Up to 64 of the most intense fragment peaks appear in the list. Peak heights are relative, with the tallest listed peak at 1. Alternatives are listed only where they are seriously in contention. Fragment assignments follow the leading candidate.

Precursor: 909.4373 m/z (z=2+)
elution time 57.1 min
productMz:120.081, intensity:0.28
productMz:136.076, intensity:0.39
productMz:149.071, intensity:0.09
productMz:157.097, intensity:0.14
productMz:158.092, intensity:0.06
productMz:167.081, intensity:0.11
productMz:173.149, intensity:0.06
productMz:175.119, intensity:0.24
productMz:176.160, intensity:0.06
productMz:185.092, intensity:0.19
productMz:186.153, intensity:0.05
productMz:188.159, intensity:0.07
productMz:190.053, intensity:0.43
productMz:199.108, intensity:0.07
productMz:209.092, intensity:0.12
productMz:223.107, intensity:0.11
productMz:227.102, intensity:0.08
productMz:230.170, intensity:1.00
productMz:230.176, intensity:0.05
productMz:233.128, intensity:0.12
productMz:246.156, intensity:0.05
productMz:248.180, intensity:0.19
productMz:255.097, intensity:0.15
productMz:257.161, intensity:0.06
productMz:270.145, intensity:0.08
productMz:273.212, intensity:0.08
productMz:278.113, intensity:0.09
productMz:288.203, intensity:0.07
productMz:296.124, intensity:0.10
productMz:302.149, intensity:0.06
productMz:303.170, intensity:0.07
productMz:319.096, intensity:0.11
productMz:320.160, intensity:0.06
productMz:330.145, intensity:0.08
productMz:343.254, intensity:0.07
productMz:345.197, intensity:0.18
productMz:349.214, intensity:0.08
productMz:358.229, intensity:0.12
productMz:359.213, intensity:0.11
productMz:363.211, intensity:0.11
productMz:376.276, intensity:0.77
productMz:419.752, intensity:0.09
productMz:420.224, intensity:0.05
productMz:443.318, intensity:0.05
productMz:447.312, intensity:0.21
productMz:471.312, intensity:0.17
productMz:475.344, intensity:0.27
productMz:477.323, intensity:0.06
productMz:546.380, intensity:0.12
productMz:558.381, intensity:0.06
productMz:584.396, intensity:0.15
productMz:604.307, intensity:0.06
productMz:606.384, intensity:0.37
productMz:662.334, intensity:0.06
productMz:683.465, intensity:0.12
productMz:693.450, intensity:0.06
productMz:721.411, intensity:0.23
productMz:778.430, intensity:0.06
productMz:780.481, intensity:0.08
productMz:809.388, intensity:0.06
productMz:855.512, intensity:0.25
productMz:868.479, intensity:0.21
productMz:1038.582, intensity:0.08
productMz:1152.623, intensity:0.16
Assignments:
- y1+ +K(tmt), 376.28
- y2+ +V, 475.34
- y3+ +M, 606.38
- y4+ +D, 721.41
- y5+ +F, 868.48
- y7+ +GL, 1038.58
- y9+ +GG, 1152.62
- b1+ +(ac)-M(ox), 190.05
- b2+ +E, 319.10
- b2-CH4SO+, 255.10
- internal YGG, 278.11
- F immonium, 120.08
- Y immonium, 136.08
- whole tag, 230.17
Assignment: (ac)-M(ox)EPSYGGGLFDMVK(tmt)
Conf.: 0.99
Modified residues: acetylation on the N-terminus, oxidation on M1 and a TMT 6/10/11-plex tag on K14; Elemental formula: C78[13C]4H125N16[15N]O25S2; Mass error: +1.2 ppm; Backbone bonds with an ion: 9 of 13; Taxon: Rattus norvegicus

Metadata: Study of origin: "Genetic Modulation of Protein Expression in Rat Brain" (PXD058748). The sample was obtained from Rattus norvegicus. Sample conditions: material: whole brain. Digest: trypsin. Acquired on Orbitrap Fusion with HCD.